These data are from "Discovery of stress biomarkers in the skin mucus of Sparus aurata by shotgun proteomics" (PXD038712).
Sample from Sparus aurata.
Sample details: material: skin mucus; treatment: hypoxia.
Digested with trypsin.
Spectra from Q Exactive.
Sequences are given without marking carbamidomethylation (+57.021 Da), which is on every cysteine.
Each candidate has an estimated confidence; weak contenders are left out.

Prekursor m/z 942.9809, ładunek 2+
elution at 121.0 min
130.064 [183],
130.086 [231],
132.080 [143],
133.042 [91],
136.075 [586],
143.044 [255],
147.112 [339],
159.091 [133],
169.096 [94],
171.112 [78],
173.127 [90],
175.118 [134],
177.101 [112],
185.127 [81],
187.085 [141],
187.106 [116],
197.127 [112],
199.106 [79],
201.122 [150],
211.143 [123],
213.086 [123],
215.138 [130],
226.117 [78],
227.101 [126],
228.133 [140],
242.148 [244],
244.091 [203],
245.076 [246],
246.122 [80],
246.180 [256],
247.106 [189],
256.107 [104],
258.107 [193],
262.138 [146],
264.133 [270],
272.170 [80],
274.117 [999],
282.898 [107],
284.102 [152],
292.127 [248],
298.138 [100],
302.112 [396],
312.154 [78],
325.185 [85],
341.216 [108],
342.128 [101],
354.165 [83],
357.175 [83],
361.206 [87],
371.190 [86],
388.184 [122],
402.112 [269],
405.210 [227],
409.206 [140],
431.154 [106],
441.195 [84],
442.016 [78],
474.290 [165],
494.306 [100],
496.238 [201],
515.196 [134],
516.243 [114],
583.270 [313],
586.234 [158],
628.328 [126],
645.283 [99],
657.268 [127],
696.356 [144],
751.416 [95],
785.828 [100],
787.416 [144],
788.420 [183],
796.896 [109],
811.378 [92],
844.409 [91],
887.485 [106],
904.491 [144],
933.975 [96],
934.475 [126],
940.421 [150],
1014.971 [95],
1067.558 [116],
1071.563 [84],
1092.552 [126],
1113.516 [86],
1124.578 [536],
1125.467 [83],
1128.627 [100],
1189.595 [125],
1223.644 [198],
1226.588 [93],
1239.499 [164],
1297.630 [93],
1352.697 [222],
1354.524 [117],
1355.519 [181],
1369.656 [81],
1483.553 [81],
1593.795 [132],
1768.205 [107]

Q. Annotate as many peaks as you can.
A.
mz,ion
147.112,y_1
246.180,y_2
361.206,y_3
474.290,y_4
904.491,y_8
1067.558,y_9
1124.578,y_10
1223.644,y_11
1352.697,y_12
292.127,b_2
405.210,b_3
130.086,y_1-NH3
788.420,y_14-H2O²⁺
274.117,b_2-H2O
388.184,b_3-NH3
516.243,b_4-NH3
645.283,b_5-NH3
264.133,a_2
933.975,parent-H2O²⁺
357.175,internal QEV
371.190,internal LQE
136.075,Y immonium
934.475,parent-H2O²⁺ isotope

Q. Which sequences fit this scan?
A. QYLQEVGYTDTILDVK
Confidence: 0.99
Other contenders: none in contention

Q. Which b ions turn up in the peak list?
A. b2 and b3.

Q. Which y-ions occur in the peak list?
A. y1, y2, y3, y4, y8, y9, y10, y11 and y12.

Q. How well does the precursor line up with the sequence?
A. Calculated m/z: 942.9831; error: -2.3 ppm.